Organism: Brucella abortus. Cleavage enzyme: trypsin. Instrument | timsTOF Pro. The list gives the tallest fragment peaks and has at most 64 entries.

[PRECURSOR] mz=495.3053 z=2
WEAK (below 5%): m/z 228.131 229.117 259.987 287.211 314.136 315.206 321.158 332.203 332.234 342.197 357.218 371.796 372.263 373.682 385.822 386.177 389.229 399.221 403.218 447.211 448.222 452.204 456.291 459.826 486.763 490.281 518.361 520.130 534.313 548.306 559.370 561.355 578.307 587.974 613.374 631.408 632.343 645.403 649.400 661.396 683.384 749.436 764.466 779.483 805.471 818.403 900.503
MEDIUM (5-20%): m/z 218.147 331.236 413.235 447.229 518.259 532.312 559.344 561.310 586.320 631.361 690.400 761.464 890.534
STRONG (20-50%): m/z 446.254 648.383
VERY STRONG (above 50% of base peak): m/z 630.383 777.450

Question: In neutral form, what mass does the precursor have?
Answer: Multiplying (m/z − 1.00728) by 2 gives a neutral mass of 988.596 Da.

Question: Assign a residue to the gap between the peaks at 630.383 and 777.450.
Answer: Measured gap 147.067 versus residue mass 147.068: a match to phenylalanine (F).

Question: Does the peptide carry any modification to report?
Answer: Nope.

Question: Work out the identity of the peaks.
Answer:
mz,ion
218.15,y(2)+
331.24,y(3)+
559.34,y(5)+
630.38,y(6)+
777.45,y(7)+
389.23,y(7)++
890.53,y(8)+
332.23,a(3)+
229.12,int(ID)

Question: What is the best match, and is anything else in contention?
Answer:
* VLFAIDLAK (99%)

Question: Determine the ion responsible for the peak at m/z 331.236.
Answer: For m/z 331.236, the assignment is y(3)+: the last 3 residues (LAK), charge 1+.